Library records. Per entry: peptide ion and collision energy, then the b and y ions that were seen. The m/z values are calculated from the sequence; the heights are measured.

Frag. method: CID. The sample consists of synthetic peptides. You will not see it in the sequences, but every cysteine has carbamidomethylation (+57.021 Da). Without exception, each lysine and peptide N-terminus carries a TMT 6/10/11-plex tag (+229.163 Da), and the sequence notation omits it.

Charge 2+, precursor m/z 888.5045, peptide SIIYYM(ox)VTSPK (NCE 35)
317.202 120 "b1"
376.276 150 "y1"
430.286 330 "b2"
473.328 999 "y2"
543.370 539 "b3"
560.361 320 "y3"
617.323 10 "y8 2+"
661.408 470 "y4"
706.434 509 "b4"
760.477 300 "y5"
869.497 370 "b5"
907.512 120 "y6"
1016.532 200 "b6"
1070.575 260 "y7"
1115.601 270 "b7"
1216.649 200 "b8"
1233.639 300 "y8"
1303.681 180 "b9"
1346.723 140 "y9"
1459.807 30 "y10"

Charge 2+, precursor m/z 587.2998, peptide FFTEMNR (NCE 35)
175.119 180 "y1"
289.162 20 "y2"
325.650 10 "y5 2+"
377.239 350 "b1"
420.202 629 "y3"
524.307 230 "b2"
549.245 80 "y4"
625.355 200 "b3"
650.293 180 "y5"
754.397 999 "b4"
797.361 460 "y6"
885.438 350 "b5"
999.481 370 "b6"

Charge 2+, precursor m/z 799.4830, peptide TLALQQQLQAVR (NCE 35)
274.187 30 "y2"
331.218 470 "b1"
345.224 130 "y3"
444.302 500 "b2"
473.283 200 "y4"
515.339 999 "b3"
586.367 240 "y5"
628.423 789 "b4"
714.426 330 "y6"
756.482 749 "b5"
842.484 539 "y7"
884.540 350 "b6"
970.543 859 "y8"
1012.599 290 "b7"
1083.627 909 "y9"
1125.683 350 "b8"
1154.664 979 "y10"
1253.741 300 "b9"
1267.748 639 "y11"
1324.779 240 "b10"
1423.847 420 "b11"

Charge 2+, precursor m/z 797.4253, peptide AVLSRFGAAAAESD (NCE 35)
301.207 110 "b1"
350.119 10 "y3"
400.276 70 "b2"
421.157 10 "y4"
480.795 20 "b7 2+"
492.194 20 "y5"
497.733 260 "y10 2+"
513.360 60 "b3"
516.314 50 "b8 2+"
551.832 90 "b9 2+"
587.351 230 "b10 2+"
600.392 50 "b4"
622.869 310 "b11 2+"
634.268 20 "y7"
647.325 20 "y13 2+"
687.391 999 "b12 2+"
691.289 50 "y8"
730.907 420 "b13 2+"
756.493 60 "b5"
838.358 10 "y9"
903.561 30 "b6"
960.583 20 "b7"
994.459 20 "y10"
1031.620 40 "b8"
1081.491 80 "y11"
1102.657 40 "b9"
1173.694 50 "b10"
1194.575 90 "y12"
1244.731 30 "b11"
1293.643 80 "y13"
1373.774 10 "b12"

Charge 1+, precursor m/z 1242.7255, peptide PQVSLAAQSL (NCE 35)
455.282 130 "b2"
554.350 230 "b3"
641.382 300 "b4"
754.466 470 "b5"
825.503 829 "b6"
896.540 709 "b7"
1024.599 999 "b8"
1111.631 799 "b9"

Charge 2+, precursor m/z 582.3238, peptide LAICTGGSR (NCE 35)
175.119 123 "y1"
188.601 25 "y4 2+"
262.151 12 "y2"
319.172 25 "y3"
343.254 444 "b1"
375.682 12 "y7 2+"
376.194 222 "y4"
414.291 493 "b2"
477.242 99 "y5"
527.375 481 "b3"
637.272 333 "y6"
687.406 259 "b4"
750.356 444 "y7"
788.454 210 "b5"
821.393 999 "y8"
845.475 160 "b6"
902.497 259 "b7"
989.529 234 "b8"

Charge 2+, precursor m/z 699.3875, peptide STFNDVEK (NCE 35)
317.202 90 "b1"
376.276 320 "y1"
418.250 80 "b2"
505.318 160 "y2"
565.318 90 "b3"
604.387 879 "y3"
679.361 110 "b4"
719.414 110 "y4"
794.388 999 "b5"
833.457 140 "y5"
893.457 130 "b6"
980.525 160 "y6"
1022.499 260 "b7"
1081.573 150 "y7"

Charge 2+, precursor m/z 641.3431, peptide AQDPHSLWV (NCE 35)
304.166 40 "y2"
389.706 30 "b5 2+"
417.250 50 "y3"
433.222 100 "b6 2+"
489.764 170 "b7 2+"
504.282 10 "y4"
544.293 999 "b3"
582.804 410 "b8 2+"
738.393 569 "y6"
778.405 40 "b5"
865.437 30 "b6"
978.521 50 "b7"